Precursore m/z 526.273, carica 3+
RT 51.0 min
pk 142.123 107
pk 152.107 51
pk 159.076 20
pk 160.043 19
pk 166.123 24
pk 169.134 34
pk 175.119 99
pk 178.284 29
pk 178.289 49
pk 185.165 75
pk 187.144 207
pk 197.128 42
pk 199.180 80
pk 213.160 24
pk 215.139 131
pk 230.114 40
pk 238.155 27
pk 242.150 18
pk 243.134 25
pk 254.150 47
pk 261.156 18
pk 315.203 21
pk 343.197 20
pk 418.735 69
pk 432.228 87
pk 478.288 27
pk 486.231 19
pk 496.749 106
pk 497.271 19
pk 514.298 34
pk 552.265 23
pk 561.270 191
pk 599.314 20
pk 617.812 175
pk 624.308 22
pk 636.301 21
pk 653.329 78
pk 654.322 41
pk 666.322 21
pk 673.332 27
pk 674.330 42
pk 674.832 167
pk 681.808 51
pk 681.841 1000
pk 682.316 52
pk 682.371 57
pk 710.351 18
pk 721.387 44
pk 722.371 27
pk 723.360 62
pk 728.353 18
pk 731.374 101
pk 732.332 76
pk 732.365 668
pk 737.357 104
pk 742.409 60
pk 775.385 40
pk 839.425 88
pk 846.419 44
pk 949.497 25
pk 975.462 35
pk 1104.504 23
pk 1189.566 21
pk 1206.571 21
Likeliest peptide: LTGALEEAANEFRR
Confidence: 0.99
Also possible: none
Chemical formula: C67H109N21O23; Calculated mass: 1575.8005 Da; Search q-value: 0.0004; Protein's organism: Escherichia coli; Observed mass: 1575.797 Da
What each peak is: 681.84: y12^2 | 732.37: y13^2 | 187.14: a2 | 561.27: y9^2 | 617.81: y10^2 | 215.14: b2 | 496.75: y8^2 | 175.12: y1 | 432.23: y7^2 | 653.33: y11^2 | 723.36: y13-H2O^2 | 254.15: b3-H2O | 846.42: y7-NH3 | 197.13: b2-H2O | 230.11: internal TGA | 775.39: y6-NH3 | 975.46: y8-NH3 | 673.33: y12-NH3^2 | 478.29: y3 | 243.13: internal LE | 1104.50: y9-NH3 | 552.27: y9-H2O^2 | 315.20: a4 | 159.08: internal TG | 343.20: b4 | 242.15: internal GAL

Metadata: This one is from Escherichia coli. Sample details: run type: fraction series; strain: K12; material: affinity pull-down eluate from cell lysate; genotype: SPA-tagged nusG; treatment: anti-FLAG pull-down, bait NusG; extract: sulfo-SDA crosslinked tryptic peptides, peptide size exclusion fraction; fraction: SEC fraction 10. Cleaved with trypsin. The instrument used was Orbitrap Fusion Lumos.